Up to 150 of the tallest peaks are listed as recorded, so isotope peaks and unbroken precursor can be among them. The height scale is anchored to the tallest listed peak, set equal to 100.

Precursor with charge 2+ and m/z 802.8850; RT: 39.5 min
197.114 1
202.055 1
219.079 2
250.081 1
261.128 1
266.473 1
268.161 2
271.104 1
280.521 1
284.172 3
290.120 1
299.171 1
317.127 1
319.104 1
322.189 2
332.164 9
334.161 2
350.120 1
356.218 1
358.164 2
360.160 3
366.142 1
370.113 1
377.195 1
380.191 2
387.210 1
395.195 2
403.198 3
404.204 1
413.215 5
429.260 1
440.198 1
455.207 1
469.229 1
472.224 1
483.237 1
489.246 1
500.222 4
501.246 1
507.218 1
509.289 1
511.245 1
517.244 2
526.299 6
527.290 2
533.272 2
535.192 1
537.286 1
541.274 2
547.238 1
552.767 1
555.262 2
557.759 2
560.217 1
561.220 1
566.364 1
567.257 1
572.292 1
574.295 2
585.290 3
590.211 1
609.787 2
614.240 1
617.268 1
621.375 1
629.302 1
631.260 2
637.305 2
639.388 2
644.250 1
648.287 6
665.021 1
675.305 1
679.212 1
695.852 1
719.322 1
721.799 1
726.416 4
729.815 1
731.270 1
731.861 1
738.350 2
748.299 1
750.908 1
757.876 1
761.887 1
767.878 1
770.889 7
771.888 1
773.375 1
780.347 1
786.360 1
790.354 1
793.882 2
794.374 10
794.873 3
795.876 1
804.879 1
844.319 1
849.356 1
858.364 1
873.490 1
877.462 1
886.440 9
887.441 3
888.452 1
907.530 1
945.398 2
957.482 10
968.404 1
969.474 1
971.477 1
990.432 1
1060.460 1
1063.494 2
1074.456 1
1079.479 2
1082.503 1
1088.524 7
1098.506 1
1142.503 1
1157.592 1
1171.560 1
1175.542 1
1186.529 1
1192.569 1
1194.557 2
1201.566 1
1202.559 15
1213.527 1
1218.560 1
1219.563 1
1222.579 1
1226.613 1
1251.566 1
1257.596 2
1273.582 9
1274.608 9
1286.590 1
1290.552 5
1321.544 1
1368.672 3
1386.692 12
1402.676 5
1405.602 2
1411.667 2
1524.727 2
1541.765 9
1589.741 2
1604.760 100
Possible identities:
  AM[Oxidation]LANMAC[Carbamidomethyl]SLIEHK [secure]
Elemental formula: C66H113N19O21S3 | Calculated mass: 1603.7521 Da | Precursor error: +2.1 ppm | Intensity explained: 61% | Cleavages seen: 11 of 13 | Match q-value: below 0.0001 | Protein match: Large ribosomal subunit protein bL17 (rplQ, A5FN14) | Position in protein: 19-32 | Protein's organism: Flavobacterium johnsoniae | Neutral mass: 1603.755 Da | Order not shown by the fragments: A1-M2, H13-K14
What each peak is: 219.079 = b2; 284.172 = y2; 299.171 = int. LAN; 317.127 = int. ANM; 332.164 = b3; 356.218 = int. LIE; 380.191 = int. IEH; 403.198 = b4; 404.204 = b4 13C; 413.215 = y3; 489.246 = a5; 500.222 = b5-NH3; 517.244 = b5; 526.299 = y4; 621.375 = y5-H2O; 631.260 = b6-NH3; 637.305 = y11++; 639.388 = y5; 648.287 = b6; 719.322 = b7; 726.416 = y6; 770.889 = p-CH4SO++; 793.882 = p-H2O++; 794.374 = p-NH3++; 794.873 = p-NH3++ 13C; 886.440 = y7; 887.441 = y7 13C; 888.452 = y7 13C2; 957.482 = y8; 1079.479 = b10; 1088.524 = y9; 1202.559 = y10; 1257.596 = b12-CH4SO; 1368.672 = y12-H2O; 1386.692 = y12; 1604.760 = p

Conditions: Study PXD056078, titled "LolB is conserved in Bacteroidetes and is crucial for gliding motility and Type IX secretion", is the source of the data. This one is from Flavobacterium johnsoniae. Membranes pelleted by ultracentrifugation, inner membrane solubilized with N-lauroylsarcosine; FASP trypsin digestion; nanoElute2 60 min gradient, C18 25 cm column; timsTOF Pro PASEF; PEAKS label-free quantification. The proteins underwent trypsin digestion. MS/MS acquired on timsTOF Pro.